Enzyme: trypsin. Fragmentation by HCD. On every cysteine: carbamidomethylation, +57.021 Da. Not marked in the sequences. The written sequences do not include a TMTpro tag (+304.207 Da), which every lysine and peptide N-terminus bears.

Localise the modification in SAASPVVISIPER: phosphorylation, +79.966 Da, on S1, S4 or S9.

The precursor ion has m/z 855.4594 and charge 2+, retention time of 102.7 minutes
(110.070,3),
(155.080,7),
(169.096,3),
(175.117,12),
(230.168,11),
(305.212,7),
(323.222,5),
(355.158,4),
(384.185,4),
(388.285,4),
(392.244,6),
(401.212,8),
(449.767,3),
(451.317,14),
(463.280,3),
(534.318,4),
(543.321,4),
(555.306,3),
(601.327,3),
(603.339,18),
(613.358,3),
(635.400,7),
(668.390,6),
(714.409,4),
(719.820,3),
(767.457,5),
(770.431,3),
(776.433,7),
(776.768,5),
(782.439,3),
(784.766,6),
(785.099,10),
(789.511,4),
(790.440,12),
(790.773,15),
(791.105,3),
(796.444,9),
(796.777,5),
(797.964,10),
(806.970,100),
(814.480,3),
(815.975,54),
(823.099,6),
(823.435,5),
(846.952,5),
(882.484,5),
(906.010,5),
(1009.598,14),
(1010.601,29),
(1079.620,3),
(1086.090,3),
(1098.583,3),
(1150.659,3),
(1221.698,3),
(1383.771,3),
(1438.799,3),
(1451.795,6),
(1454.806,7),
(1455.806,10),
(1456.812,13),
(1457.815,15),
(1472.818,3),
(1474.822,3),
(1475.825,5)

The assignment to S4 agrees with b1 at 392.244, b2 at 463.280 and b3 at 534.318, while the assignment to S1 does not. y5 at 601.327, y6 at 714.409 and y9 at 1009.598 will fit S4 but will not fit S9. S4 carries the modification: SAAS(ph)PVVISIPER.

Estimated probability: 99%
Fragment matches: 175.117: y1; 401.212: y3; 601.327: y5; 714.409: y6; 1009.598: y9; 392.244: b1; 463.280: b2; 534.318: b3; 384.185: y3-NH3; 796.444: y7-NH3; 603.339: b4-H3PO4; 305.212: tag ion